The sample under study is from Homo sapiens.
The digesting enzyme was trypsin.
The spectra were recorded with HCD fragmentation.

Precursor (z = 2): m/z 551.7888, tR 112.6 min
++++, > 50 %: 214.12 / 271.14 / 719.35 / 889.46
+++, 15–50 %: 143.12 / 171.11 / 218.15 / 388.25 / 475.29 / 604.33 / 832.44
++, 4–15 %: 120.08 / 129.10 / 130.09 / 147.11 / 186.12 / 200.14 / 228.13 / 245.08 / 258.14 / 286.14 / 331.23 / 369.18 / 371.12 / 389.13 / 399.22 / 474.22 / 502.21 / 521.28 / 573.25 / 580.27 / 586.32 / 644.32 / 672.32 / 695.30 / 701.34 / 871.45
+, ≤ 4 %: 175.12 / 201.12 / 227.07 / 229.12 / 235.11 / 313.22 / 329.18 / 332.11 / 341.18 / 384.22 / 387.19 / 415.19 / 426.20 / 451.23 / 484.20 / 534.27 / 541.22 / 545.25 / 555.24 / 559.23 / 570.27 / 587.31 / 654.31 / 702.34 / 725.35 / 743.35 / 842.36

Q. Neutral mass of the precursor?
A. Mass (neutral) 1101.563 Da, computed as (m/z − 1.00728) × 2.

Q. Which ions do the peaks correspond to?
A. {"y1": 147.11, "y2": 218.15, "y3": 331.23, "y4": 388.25, "y5": 475.29, "y6": 604.33, "y7": 719.35, "y8": 832.44, "y9": 889.46, "b2": 214.12, "b3": 271.14, "b4": 384.22, "y1-H2O": 129.10, "y1-NH3": 130.09, "y2-H2O": 200.14, "y2-NH3": 201.12, "y3-H2O": 313.22, "y6-H2O": 586.32, "y7-H2O": 701.34, "y9-H2O": 871.45, "a2": 186.12, "internal LG-CO": 143.12, "internal LG": 171.11, "internal DE-H2O": 227.07, "internal LD": 229.12, "internal DE": 245.08, "internal SGL": 258.14, "internal GLD": 286.14, "internal SGLA": 329.18, "internal DES": 332.11, "internal ESGL": 387.19, "internal DESG": 389.13, "internal LGLD": 399.22}

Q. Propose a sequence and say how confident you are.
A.
- [Carbamyl]-GLGLDESGLAK: 99%

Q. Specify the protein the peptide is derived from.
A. RuvB-like 1 (RUVBL1, Q9Y265), residues 23 to 33.

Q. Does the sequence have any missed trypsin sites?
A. No missed sites.

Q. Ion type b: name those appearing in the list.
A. b2, b3 and b4.

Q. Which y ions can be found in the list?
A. y1, y2, y3, y4, y5, y6, y7, y8 and y9.